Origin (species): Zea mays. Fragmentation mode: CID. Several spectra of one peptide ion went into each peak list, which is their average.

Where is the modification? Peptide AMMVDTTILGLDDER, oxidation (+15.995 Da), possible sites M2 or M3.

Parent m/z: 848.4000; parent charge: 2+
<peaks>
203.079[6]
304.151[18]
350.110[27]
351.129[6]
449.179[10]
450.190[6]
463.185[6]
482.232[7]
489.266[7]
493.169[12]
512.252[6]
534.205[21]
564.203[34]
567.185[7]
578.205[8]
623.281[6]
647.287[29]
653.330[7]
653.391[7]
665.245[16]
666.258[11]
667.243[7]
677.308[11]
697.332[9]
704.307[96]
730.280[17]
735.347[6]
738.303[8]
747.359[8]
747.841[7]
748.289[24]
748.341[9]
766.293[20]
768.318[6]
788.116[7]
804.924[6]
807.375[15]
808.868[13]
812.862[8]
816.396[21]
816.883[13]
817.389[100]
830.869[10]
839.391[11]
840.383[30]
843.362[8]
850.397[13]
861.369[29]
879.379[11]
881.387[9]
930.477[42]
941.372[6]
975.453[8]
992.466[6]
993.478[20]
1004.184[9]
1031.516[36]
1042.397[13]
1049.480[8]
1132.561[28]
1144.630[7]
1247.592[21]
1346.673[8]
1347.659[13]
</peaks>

M3 accounts for b2 at 203.079 and y13^2 at 747.359, which M2 cannot do. The site of modification is M3; the peptide is AMM(ox)VDTTILGLDDER.

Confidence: 95%
Peak identities: y7 (817.39) | y6 (704.31) | y8 (930.48) | y9 (1031.52) | b5 (564.20) | b8-H2O (861.37) | y5 (647.29) | y10 (1132.56) | b3 (350.11) | b7-H2O (748.29) | p-CH4SO^2 (816.40) | y11 (1247.59) | y4 (534.21) | b7 (766.29) | y2 (304.15) | b6 (665.25) | p-CH4SO^2 M+1 (816.88) | int. MM(ox)VD (493.17) | p-H2O^2 (839.39) | b6 M+1 (666.26) | b8 (879.38) | b4 (449.18) | a7 (738.30) | y13^2 (747.36) | y14^2 (812.86) | y12 (1346.67) | b10 (1049.48) | b9 (992.47) | b4 M+1 (450.19) | b2 (203.08)